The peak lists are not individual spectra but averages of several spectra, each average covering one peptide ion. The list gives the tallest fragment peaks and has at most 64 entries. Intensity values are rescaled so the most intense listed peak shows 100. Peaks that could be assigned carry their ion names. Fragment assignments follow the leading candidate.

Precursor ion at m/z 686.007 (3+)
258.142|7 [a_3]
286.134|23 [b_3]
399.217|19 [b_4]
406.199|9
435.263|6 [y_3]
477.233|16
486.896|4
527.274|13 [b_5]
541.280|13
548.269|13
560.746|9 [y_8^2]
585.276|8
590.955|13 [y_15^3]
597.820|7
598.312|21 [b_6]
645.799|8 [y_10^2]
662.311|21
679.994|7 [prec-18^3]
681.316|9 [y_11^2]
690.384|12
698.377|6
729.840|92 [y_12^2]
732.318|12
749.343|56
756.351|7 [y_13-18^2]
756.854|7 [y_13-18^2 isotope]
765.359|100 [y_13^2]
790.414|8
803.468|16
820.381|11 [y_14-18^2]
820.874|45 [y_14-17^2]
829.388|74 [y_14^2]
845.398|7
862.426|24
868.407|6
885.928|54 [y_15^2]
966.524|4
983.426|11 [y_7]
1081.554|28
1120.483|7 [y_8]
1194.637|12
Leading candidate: DGLLQAPAGLHSC(+57.02)WDIFR
Est. probability: 99%
Mods: carbamidomethylation on C13 | Elemental formula: C92H138N26O26S | Theoretical neutral mass: 2054.9996 Da | Intensity explained: 66%

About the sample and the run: The sample under study is from Zea mays. The fragmentation method was CID.